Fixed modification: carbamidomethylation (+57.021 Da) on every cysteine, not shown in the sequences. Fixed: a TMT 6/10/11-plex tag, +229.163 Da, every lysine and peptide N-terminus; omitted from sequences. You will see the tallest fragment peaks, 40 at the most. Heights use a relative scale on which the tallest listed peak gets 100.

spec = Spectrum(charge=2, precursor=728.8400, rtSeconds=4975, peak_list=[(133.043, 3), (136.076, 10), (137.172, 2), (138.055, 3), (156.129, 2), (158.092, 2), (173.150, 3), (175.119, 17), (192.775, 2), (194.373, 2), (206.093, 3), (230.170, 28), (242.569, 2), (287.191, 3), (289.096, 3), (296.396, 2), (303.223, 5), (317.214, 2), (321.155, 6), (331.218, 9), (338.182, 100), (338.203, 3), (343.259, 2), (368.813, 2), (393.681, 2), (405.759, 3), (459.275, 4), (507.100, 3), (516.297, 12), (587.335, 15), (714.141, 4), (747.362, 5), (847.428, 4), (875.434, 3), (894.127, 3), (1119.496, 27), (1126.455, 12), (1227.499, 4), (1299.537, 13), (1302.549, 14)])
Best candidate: TGAGACQEDYR, 0.99
Modifications: only the fixed ones
Formula: C56[13C]4H94N17[15N]O22S
Calculated mass: 1455.6615 Da
Intensity explained: 77%
Bond coverage: 8 of 10
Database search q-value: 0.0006
Protein match: GTPase IMAP family member 5 (GIMAP5, Q96F15)
Assignments:
imm(C(cam)) 133.04
imm(Y) 136.08
y1-NH3+ 158.09
y1+ 175.12
intact tag 230.17
int CQ 289.10
a1+ 303.22
y2-NH3+ 321.16
b1+ 331.22
y2+ 338.18
b3+ 459.28
b4+ 516.30
b5+ 587.34
b6+ 747.36
a7+ 847.43
b7+ 875.43
b9+ 1119.50
y10+ 1126.46

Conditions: The origin of the sample is Homo sapiens. Sample details: material: lung tissue; clinical group: never-smoker lung adenocarcinoma without EGFR or ALK alteration; extract: tryptic peptides, high-pH reversed-phase fraction, global proteome; fraction: 10. Digestion of the proteins employed trypsin. The instrument was Q Exactive, and the fragmentation method was HCD.